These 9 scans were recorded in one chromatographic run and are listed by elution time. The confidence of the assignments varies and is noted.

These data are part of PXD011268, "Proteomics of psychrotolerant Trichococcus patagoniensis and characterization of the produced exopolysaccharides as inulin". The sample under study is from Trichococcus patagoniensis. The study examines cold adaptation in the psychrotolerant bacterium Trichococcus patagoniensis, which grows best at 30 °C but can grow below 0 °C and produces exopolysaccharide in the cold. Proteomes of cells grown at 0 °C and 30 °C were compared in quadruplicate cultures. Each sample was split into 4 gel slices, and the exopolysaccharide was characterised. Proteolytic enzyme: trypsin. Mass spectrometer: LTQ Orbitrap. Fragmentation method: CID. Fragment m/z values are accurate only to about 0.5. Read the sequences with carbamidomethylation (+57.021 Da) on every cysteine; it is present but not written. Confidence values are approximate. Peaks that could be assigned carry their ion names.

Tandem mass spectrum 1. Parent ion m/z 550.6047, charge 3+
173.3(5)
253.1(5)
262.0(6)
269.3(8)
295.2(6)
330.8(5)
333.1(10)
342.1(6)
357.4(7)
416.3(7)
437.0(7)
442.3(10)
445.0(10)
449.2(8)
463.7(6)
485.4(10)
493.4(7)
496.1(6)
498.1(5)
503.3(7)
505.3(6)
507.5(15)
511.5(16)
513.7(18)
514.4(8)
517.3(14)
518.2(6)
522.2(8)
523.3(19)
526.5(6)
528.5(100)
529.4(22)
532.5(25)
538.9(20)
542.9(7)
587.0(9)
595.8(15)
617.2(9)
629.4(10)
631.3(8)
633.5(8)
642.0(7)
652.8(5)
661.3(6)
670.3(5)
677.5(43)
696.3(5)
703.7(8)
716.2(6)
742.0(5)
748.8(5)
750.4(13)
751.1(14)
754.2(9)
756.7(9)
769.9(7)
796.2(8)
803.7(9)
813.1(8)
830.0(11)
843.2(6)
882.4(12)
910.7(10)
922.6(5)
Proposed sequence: no peptide assigned

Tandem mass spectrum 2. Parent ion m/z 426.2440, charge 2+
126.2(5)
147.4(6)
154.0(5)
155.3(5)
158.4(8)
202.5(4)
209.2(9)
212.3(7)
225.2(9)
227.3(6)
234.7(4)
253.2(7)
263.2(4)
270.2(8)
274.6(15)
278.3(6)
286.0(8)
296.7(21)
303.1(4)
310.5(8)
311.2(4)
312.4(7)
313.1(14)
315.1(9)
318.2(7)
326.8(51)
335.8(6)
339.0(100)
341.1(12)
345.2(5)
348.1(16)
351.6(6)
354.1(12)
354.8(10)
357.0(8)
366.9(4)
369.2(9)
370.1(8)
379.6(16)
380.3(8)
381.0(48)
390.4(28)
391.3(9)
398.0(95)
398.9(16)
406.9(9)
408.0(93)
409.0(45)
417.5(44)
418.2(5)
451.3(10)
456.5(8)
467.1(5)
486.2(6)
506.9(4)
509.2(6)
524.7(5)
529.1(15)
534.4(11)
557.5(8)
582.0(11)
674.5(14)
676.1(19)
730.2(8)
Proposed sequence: not identified

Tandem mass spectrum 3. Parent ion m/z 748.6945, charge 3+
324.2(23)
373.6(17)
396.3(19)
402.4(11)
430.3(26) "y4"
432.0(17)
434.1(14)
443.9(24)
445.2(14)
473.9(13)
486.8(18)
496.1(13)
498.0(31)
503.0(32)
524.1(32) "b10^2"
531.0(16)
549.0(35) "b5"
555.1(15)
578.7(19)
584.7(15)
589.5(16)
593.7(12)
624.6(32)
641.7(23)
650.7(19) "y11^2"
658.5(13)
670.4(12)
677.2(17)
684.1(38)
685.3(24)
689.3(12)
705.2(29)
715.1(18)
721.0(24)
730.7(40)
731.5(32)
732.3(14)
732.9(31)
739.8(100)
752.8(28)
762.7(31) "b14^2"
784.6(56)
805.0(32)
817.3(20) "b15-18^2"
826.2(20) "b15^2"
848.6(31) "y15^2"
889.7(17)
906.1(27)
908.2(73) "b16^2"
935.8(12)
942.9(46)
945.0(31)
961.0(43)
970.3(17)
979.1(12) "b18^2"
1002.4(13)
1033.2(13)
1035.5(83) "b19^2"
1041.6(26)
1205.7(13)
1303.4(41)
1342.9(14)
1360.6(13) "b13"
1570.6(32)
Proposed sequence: EAYANPDLATNEAYQYAAIR (prob. 0.90)
Molecular formula: C99H146N26O34
Precursor error: +5.4 ppm

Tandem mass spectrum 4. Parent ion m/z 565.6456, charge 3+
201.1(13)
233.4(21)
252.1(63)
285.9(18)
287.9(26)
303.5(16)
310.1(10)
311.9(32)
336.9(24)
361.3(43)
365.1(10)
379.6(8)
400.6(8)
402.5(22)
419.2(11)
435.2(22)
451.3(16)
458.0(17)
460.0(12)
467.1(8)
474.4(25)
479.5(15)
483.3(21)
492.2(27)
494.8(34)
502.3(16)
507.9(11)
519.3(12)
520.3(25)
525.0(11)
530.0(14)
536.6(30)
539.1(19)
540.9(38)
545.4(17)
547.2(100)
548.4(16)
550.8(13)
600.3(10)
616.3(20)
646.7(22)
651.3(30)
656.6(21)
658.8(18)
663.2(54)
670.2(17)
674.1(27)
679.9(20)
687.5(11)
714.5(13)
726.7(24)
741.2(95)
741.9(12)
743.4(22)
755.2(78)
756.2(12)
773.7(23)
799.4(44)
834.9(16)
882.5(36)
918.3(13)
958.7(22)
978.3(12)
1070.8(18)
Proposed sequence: not identified

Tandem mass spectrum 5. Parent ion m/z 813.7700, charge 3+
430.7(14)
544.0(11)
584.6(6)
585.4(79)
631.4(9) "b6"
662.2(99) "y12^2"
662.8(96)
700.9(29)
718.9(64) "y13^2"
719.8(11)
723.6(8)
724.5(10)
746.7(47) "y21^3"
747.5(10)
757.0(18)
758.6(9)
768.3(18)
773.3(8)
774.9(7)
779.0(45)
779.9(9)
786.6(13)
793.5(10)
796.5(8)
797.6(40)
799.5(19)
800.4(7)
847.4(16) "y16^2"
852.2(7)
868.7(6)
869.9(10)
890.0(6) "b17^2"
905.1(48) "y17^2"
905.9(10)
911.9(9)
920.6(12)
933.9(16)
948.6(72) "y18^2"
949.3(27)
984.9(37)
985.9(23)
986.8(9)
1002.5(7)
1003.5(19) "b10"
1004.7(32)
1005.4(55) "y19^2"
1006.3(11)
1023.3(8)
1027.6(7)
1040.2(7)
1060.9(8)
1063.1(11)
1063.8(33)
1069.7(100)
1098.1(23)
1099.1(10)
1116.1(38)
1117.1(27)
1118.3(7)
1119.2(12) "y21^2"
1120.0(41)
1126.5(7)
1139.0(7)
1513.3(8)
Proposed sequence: DSVELSDGTVIPTHTLIWTAGVK (prob. 0.99)
Molecular formula: C109H175N27O36
Precursor error: +7.7 ppm

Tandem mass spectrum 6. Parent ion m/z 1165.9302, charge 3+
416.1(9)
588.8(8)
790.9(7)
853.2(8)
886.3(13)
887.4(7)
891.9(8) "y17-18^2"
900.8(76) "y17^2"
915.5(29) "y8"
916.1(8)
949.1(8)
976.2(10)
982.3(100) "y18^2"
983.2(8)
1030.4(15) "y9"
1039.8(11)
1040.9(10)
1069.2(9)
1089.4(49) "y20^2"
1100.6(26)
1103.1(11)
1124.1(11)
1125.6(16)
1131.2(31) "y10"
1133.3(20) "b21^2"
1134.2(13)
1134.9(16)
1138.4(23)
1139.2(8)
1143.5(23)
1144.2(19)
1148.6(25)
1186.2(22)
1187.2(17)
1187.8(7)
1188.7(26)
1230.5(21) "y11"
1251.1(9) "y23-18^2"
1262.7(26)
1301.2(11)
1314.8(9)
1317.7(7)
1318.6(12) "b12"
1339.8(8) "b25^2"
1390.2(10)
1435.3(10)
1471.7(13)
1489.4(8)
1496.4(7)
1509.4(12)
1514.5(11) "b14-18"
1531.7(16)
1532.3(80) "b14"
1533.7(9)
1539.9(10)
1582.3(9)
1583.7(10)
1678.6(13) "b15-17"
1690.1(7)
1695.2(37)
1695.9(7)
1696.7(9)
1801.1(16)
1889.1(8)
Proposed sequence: LTSYLDNGLNQVTLYPSDDGVVTDPVVM(ox)QVVK (prob. 0.90)
Molecular formula: C154H247N37O53S
Precursor error: +5.6 ppm

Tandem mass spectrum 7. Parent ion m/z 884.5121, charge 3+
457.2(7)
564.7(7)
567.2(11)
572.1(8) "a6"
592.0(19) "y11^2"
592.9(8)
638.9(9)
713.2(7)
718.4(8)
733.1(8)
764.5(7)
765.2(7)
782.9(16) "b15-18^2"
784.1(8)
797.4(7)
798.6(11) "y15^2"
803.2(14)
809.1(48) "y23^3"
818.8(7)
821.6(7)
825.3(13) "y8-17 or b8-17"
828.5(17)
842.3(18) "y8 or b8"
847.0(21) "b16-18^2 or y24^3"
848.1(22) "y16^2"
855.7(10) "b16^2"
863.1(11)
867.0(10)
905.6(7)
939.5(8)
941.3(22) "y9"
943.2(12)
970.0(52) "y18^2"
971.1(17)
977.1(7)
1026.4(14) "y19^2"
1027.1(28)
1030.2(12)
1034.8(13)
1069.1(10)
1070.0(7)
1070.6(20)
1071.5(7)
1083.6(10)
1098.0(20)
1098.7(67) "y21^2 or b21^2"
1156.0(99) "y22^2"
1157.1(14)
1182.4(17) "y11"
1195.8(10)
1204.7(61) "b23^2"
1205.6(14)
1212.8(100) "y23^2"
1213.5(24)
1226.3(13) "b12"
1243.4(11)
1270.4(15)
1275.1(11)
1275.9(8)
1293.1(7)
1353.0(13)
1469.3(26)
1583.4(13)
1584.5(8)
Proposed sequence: INLDGSIEDVAVKDLKVGDTLLVPK (prob. 0.90)
Molecular formula: C118H203N29O39
Precursor error: +13.3 ppm

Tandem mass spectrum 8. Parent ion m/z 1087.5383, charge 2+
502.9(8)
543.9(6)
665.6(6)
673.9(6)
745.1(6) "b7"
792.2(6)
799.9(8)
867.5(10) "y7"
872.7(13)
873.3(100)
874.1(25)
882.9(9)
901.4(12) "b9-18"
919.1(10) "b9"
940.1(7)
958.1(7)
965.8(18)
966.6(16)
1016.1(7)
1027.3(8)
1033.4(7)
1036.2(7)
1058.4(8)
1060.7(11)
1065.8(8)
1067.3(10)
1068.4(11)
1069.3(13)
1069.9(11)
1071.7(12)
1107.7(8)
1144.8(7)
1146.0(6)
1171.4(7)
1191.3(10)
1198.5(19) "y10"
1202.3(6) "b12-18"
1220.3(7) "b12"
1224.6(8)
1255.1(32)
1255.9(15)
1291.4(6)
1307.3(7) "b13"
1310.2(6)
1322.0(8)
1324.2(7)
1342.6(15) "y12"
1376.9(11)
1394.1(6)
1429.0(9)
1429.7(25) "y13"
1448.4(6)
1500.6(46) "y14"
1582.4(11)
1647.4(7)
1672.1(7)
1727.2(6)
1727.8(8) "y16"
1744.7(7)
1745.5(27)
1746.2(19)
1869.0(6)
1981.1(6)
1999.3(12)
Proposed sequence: MALMNIASSGPFSSDYTILR (prob. 0.90)
Molecular formula: C95H152N24O30S2
Precursor error: +3.3 ppm

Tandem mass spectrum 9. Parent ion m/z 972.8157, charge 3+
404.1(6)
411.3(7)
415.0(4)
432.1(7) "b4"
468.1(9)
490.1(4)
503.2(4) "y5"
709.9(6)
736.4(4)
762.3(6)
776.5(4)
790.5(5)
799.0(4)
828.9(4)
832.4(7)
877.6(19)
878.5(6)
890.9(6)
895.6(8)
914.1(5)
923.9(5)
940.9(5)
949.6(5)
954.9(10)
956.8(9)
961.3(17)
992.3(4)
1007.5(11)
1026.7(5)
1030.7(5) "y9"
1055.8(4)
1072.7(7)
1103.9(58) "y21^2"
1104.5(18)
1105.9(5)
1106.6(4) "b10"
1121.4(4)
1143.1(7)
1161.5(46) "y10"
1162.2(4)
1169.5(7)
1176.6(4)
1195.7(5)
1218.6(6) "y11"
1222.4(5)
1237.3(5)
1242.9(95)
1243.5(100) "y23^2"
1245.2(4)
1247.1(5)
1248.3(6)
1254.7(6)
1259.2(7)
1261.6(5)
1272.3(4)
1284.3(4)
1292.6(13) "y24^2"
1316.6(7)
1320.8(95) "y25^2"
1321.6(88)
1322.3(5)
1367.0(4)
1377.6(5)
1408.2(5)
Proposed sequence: FQGVYDPSVLTSVFGTGMNIYHEAGVK (prob. 0.90)
Molecular formula: C133H198N32O40S
Precursor error: +3.0 ppm